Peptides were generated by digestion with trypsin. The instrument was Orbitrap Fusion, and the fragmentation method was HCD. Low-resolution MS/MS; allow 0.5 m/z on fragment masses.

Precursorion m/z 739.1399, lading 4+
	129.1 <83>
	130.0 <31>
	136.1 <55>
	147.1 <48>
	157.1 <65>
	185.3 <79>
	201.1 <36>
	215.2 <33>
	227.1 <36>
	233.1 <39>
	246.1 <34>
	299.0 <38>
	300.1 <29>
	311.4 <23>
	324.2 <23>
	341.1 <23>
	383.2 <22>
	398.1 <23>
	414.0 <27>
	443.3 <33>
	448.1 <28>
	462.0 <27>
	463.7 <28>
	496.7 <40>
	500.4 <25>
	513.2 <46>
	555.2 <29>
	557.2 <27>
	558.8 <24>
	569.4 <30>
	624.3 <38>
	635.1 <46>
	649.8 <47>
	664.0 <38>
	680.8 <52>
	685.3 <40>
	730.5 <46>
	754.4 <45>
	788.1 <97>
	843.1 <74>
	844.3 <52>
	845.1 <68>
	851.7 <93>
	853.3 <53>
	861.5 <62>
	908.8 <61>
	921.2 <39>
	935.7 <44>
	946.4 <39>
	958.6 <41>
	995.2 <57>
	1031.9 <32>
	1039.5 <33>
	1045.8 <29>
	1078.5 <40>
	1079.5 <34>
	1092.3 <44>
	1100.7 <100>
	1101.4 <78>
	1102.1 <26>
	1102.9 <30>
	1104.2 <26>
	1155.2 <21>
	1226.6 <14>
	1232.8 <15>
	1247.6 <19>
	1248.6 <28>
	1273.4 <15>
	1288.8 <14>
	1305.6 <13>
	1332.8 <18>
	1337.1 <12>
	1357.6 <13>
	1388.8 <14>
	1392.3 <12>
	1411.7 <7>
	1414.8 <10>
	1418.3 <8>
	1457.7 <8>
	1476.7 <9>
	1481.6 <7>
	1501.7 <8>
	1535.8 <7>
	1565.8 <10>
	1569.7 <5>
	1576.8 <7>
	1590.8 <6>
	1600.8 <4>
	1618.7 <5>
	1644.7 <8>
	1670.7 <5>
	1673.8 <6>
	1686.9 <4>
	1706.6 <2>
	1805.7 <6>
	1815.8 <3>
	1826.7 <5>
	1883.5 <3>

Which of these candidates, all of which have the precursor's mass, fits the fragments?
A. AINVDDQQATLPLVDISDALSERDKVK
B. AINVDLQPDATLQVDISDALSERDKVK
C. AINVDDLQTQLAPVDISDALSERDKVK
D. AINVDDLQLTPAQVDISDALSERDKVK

Answer: B
Matches among the b and y ions: 15 for A, 20 for B, 14 for C and 16 for D.

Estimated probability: 98%
Ions assigned: {"147.1": "y1", "246.1": "y2", "861.5": "y7", "1045.8": "y9", "1247.6": "y11", "624.3": "y11++", "788.1": "y14++", "1815.8": "y16", "908.8": "y16++", "1100.7": "y20++", "185.3": "b2", "299.0": "b3", "398.1": "b4", "513.2": "b5", "754.4": "b7", "1155.2": "b22++", "129.1": "y1-H2O", "1457.7": "y13-H2O", "1576.8": "b15-NH3", "845.1": "b16-H2O++", "157.1": "a2", "851.7": "b8 or y15++"}